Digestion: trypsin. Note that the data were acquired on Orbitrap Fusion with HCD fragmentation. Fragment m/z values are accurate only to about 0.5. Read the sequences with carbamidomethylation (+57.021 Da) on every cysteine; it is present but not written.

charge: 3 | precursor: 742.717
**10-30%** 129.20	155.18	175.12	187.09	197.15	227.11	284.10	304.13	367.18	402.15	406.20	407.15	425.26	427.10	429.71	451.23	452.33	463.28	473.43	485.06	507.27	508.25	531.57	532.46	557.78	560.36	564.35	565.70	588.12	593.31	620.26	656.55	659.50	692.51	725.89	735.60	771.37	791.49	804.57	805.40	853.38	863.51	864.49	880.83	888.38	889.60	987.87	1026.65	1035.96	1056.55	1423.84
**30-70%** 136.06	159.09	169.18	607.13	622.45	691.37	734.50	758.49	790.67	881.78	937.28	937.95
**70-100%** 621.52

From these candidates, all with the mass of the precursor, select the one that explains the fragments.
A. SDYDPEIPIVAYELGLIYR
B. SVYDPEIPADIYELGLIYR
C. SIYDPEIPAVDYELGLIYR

It's B: SVYDPEIPADIYELGLIYR.

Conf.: high, 99%
Matched peaks:
Y immonium 136.06
a2 159.09
b2-H2O 169.18
y1 175.12
b2 187.09
y3 451.23
y4 564.35
y5 621.52
y5 iso1 622.45
b6 691.37
y6 734.50
y6 iso1 735.60
b7 804.57
b7 iso1 805.40
y7 863.51
y15 2+ 881.78
b16 2+ 888.38
y8 1026.65